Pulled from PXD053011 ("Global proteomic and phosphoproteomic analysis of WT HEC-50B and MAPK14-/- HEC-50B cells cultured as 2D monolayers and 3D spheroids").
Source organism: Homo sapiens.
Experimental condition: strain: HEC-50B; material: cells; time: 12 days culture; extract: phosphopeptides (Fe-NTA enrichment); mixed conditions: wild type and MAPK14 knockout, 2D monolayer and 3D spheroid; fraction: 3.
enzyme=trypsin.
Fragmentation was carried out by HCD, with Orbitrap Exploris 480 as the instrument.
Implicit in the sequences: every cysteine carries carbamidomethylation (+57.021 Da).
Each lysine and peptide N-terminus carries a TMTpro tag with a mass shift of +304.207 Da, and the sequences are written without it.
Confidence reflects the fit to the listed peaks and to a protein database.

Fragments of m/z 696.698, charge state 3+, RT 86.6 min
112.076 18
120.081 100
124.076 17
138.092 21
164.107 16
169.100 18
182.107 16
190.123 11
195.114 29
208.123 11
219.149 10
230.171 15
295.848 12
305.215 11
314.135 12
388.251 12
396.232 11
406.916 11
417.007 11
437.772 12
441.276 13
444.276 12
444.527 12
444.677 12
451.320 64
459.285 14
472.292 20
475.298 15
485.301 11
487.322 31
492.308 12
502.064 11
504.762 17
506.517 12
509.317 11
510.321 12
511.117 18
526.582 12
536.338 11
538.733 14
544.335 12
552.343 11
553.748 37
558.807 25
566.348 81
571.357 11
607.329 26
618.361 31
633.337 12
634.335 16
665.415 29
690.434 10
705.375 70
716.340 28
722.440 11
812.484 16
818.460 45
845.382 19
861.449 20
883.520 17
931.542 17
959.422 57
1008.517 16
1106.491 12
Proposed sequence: T(+79.97)VMENFVAFVDK
How sure: secure, 99%
Formula: C80[13C]14H149N16[15N]4O28PS | Bond coverage: 9 of 11 | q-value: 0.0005 | Neutral mass: 2087.072 Da | Order not shown by the fragments: T1-M3
Ions assigned: 451.320 is y1 | 566.348 is y2 | 665.415 is y3 | 812.484 is y4 | 883.520 is y5 | 716.340 is b3 | 845.382 is b4 | 959.422 is b5 | 1106.491 is b6 | 487.322 is b2-98 | 618.361 is b3-98 | 861.449 is b5-98 | 1008.517 is b6-98 | 120.081 is immonium F | 305.215 is cleaved tag